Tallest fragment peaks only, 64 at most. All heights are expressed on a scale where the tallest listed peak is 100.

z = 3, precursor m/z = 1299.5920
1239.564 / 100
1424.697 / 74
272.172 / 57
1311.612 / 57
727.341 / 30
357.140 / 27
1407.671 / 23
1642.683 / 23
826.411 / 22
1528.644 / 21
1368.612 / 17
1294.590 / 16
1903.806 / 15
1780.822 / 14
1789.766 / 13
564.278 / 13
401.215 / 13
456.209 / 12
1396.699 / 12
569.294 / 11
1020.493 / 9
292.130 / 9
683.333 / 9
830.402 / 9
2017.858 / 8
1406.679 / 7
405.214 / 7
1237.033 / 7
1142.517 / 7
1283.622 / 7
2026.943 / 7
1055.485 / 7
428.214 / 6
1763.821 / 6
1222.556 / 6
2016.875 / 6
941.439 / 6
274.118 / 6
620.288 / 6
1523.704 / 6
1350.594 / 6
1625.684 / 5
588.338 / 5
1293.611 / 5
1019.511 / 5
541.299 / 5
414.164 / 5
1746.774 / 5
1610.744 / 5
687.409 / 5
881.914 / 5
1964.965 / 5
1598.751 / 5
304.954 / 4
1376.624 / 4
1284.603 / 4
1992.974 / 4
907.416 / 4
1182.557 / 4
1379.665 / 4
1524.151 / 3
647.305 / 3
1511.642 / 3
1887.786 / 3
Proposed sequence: QYISWANRYEIPSGDVLN[Deamidated]FNC[Carbamidomethyl]EPSNDVYYEPR
Probability correct: 0.65
Next best: QYISWANRYEIPSGDVLNFNC[Carbamidomethyl]EPSNDVYYEPR isolated at M+1, probability 0.15
Deamidation and a 13C precursor both add about 1 Da.
Fragment assignments for the first candidate: {"272.172": "y2", "274.118": "b2-18", "292.130": "b2", "357.140": "int. PSGD", "401.215": "y3", "405.214": "b3", "414.164": "int. PSND", "456.209": "int. PSGDV", "564.278": "y4", "569.294": "int. PSGDVL", "620.288": "y10(2+)", "647.305": "b10-18(2+)", "727.341": "y5", "826.411": "y6", "881.914": "b15-18(2+)", "941.439": "y7", "1019.511": "b8", "1055.485": "y8", "1142.517": "y9", "1182.557": "b9", "1237.033": "y21(2+)", "1239.564": "y10", "1283.622": "a10", "1293.611": "b10-18", "1294.590": "b10-17", "1311.612": "b10", "1350.594": "y11-18", "1368.612": "y11", "1396.699": "a11", "1406.679": "b11-18", "1407.671": "b11-17", "1424.697": "b11", "1528.644": "y12", "1642.683": "y13", "1746.774": "y29(2+)", "1763.821": "b15-17", "1780.822": "b15", "1789.766": "y14", "1992.974": "b17", "2017.858": "y16"}

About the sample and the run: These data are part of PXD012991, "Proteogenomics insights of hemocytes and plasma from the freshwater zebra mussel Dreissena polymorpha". organism=Dreissena polymorpha. The peptides result from digestion with trypsin. Instrument: Q Exactive.